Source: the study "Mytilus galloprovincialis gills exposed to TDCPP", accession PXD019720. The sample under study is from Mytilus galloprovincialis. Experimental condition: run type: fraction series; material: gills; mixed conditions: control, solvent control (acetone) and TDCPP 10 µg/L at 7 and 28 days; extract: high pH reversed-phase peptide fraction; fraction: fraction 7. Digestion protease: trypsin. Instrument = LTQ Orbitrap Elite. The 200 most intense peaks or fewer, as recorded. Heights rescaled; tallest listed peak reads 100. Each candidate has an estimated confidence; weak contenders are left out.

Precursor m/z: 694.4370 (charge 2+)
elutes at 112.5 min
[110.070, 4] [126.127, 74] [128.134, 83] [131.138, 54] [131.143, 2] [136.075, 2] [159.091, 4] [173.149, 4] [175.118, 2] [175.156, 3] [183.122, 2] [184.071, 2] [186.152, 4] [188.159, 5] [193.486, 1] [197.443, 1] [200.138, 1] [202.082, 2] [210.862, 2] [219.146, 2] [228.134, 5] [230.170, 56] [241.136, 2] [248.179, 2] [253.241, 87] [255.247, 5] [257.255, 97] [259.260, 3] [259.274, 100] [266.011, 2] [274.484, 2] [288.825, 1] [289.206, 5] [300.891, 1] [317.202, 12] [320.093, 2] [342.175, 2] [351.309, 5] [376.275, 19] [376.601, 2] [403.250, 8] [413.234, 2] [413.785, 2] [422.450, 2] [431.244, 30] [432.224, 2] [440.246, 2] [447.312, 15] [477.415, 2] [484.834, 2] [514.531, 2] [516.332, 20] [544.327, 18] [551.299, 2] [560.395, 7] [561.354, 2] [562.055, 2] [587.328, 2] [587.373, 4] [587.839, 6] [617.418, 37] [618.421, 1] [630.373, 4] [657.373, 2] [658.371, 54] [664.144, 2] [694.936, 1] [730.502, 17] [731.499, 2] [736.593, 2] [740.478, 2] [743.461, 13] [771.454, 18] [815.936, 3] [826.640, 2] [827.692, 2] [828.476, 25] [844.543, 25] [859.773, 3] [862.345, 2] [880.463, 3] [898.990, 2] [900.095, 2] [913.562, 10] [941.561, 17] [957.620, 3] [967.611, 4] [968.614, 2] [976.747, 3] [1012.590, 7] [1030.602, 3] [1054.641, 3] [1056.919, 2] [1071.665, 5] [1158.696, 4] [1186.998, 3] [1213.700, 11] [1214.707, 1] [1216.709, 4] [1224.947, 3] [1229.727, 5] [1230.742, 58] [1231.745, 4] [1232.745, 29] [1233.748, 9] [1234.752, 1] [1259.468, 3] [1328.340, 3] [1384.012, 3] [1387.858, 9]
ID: (tmt)-SNINIGLAK(tmt) (secure, 99%)
Species: Mytilus galloprovincialis | Order not fixed by the main ion series: none
Fragment assignments:
376.275 → y1
447.312 → y2
560.395 → y3
617.418 → y4
730.502 → y5
844.543 → y6
957.620 → y7
1071.665 → y8
317.202 → b1
431.244 → b2
544.327 → b3
658.371 → b4
771.454 → b5
828.476 → b6
941.561 → b7
1012.590 → b8
1054.641 → y8-NH3
413.234 → b2-H2O
289.206 → a1
403.250 → a2
516.332 → a3
630.373 → a4
743.461 → a5
913.562 → a7
1387.858 → precursor
342.175 → internal-NIN
230.170 → whole tag
126.127 → reporter ion
128.134 → reporter ion
131.138 → reporter ion
131.143 → reporter ion
618.421 → y4 M+1
731.499 → y5 M+1